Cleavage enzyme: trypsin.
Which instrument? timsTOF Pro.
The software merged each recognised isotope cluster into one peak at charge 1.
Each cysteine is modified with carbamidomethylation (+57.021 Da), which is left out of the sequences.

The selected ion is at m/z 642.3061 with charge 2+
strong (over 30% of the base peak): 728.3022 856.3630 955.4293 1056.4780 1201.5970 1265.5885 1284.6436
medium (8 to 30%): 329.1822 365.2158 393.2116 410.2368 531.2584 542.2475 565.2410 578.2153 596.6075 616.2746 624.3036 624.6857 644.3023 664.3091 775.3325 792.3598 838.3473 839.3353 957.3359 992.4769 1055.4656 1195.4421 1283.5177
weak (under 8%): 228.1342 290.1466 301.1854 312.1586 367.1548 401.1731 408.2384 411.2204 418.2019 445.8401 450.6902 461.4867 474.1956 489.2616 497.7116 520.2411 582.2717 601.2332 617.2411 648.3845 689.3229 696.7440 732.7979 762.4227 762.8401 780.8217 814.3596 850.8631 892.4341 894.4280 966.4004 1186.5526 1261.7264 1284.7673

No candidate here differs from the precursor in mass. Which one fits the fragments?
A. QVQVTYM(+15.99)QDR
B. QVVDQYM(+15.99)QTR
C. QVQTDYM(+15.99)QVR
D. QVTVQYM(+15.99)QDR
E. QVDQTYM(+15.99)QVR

D, which is QVTVQYM(+15.99)QDR.

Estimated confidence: firm
Peaks accounted for: b2 (228.1342), y2 (290.1466), a3 (301.1854), b3-NH3 (312.1586), b3 (329.1822), b4-H2O (410.2368), b4-NH3 (411.2204), y3 (418.2019), y4 (565.2410), y5-CH4SO (664.3091), y5 (728.3022), y6-CH4SO (792.3598), y6-H2O (838.3473), y6-NH3 (839.3353), y6 (856.3630), y7 (955.4293), y8-CH4SO (992.4769), y8 (1056.4780)